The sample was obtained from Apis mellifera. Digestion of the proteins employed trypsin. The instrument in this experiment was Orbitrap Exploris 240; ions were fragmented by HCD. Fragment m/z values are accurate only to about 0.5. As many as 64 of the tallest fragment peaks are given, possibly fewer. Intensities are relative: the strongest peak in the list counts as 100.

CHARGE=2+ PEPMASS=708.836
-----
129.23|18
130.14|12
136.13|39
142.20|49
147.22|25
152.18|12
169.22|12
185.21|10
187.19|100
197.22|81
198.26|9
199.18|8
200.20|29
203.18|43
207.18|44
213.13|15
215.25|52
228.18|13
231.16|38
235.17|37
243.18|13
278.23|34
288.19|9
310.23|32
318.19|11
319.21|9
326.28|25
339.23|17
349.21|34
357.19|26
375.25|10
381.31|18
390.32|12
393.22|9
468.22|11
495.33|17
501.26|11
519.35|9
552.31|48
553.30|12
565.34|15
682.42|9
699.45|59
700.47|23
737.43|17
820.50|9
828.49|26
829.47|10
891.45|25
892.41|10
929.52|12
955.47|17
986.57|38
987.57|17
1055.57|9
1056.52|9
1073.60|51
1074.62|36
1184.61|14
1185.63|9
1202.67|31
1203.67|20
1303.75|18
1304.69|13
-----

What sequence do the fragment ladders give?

Precursor record: m/z 708.836 | charge 2+ | neutral mass 1415.657 Da.

y-ion series, C-terminus onward, starting at 19.018 (water plus a proton):
y1 147.22: +128.20 = K/Q
y2 310.23: +163.01 = Y
y3 381.31: +71.08 = A
y4 495.33: +114.02 = N
y5 552.31: +56.98 = G
y6 699.45: +147.14 = F
y7 828.49: +129.04 = E
y8 929.52: +101.03 = T
y9 986.57: +57.05 = G
y10 1073.60: +87.03 = S
y11 1202.67: +129.07 = E
y12 1303.75: +101.08 = T
MH+ - last y ion: 112.91 = L/I

This spectrum was matched to ITESGTEFGNAYK, which has a computed mass of 1415.657 Da. Telling L from I or K from Q takes more than these masses.

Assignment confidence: 0.99
Peak annotations:
mz,ion
129.23,y1-H2O+
136.13,Imm-Y
147.22,y1+
187.19,a2+
197.22,b2-H2O+
215.25,b2+
310.23,y2+
326.28,b3-H2O+
381.31,y3+
495.33,y4+
552.31,y5+
553.30,y5+ iso1
682.42,y6-NH3+
699.45,y6+
700.47,y6+ iso1
828.49,y7+
829.47,y7+ iso1
929.52,y8+
986.57,y9+
987.57,y9+ iso1
1055.57,y10-H2O+
1073.60,y10+
1074.62,y10+ iso1
1184.61,y11-H2O+
1202.67,y11+
1203.67,y11+ iso1
1303.75,y12+
1304.69,y12+ iso1